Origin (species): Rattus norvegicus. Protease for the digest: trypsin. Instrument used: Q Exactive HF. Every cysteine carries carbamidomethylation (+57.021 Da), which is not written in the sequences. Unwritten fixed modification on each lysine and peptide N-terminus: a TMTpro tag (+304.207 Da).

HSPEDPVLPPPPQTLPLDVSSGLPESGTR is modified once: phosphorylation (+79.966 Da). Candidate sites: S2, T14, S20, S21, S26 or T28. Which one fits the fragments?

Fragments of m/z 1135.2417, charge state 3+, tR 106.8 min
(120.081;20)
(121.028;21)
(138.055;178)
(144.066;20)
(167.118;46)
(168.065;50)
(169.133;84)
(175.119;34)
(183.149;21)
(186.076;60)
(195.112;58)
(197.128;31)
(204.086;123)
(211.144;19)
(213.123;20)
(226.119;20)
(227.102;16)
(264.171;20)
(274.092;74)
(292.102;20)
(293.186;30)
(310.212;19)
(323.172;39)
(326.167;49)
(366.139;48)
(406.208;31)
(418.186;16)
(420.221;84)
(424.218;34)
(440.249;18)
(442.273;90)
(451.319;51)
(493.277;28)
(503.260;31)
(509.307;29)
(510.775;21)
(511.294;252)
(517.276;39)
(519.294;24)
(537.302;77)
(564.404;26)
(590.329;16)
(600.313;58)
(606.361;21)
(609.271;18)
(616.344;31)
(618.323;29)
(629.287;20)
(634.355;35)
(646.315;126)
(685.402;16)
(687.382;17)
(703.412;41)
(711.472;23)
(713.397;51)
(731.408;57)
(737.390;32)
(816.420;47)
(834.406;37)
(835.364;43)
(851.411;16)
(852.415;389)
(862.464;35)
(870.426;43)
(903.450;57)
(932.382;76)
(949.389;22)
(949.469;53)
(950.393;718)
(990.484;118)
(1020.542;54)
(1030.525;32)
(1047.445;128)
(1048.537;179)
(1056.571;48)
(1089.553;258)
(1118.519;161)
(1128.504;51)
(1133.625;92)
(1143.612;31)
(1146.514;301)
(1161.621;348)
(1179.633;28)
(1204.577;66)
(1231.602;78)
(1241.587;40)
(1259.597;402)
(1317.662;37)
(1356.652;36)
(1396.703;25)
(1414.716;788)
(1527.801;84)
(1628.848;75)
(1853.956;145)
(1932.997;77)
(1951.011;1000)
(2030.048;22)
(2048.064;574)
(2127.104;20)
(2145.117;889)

The fragment evidence, b5 at 950.393, y19 at 1951.011 and y21 at 2145.117, agrees with S2 but not with T14. The assignment to S2 agrees with y14 at 1414.716, y19 at 1951.011 and y21 at 2145.117, while the assignment to S20 does not. Modification at S2 explains y14 at 1414.716, y19 at 1951.011 and y21 at 2145.117; modification at S21 does not. Assigned site S2: HS(ph)PEDPVLPPPPQTLPLDVSSGLPESGTR.

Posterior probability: 99%
Peak annotations:
175.119  y1
420.221  y4
646.315  y6
816.420  y8
903.450  y9
990.484  y10
1089.553  y11
1204.577  y12
1317.662  y13
1414.716  y14
1527.801  y15
1628.848  y16
1853.956  y18
1951.011  y19
2048.064  y20
2145.117  y21
442.273  b1
609.271  b2
835.364  b4
418.186  b4²⁺
950.393  b5
1047.445  b6
1146.514  b7
1259.597  b8
1356.652  b9
629.287  y6-NH3
1396.703  y14-H2O
1932.997  y19-H2O
2030.048  y20-H2O
2127.104  y21-H2O
511.294  b2-H3PO4
737.390  b4-H3PO4
852.415  b5-H3PO4
932.382  b5-H2O
949.469  b6-H3PO4
1048.537  b7-H3PO4
1128.504  b7-H2O
1161.621  b8-H3PO4
1241.587  b8-H2O
1118.519  a7
1231.602  a8
167.118  int(PP-CO)
169.133  int(PV-CO)
183.149  int(LP-CO)
195.112  int(PP)
197.128  int(PV)
211.144  int(LP)
226.119  int(PQ)
227.102  int(PE)
310.212  int(PVL)
323.172  int(PPQ)
424.218  int(PPQT)
440.249  int(PQTL)
517.276  int(PPPPQ)
537.302  int(PPQTL)
618.323  int(PPPPQT)
634.355  int(PPPQTL)